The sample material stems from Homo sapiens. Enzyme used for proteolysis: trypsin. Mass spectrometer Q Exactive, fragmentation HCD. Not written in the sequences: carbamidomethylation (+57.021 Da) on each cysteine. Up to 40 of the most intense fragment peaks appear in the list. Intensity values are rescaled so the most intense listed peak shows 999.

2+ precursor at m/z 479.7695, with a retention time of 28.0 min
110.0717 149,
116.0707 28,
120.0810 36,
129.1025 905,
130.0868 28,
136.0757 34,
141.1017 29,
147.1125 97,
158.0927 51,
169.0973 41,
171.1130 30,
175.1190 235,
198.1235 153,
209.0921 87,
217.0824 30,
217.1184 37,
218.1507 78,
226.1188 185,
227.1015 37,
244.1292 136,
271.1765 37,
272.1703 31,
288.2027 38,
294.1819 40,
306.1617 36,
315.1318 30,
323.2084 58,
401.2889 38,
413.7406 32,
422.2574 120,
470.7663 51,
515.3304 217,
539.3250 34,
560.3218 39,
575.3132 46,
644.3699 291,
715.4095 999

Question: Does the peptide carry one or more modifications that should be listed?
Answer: No modification to report.

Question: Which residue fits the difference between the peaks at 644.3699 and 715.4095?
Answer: Spacing 71.0396 -> alanine (A), residue mass 71.0371.

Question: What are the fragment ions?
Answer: 175.12 = y1 +R | 288.20 = y2 +L | 644.37 = y5 +LEN | 715.41 = y6 +A | 244.13 = b2 +KD | 158.09 = y1-NH3 | 271.18 = y2-NH3 | 226.12 = b2-H2O | 227.10 = b2-NH3 | 470.77 = p-H2O^2

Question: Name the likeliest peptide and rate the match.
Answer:
1. KDALENLR	95%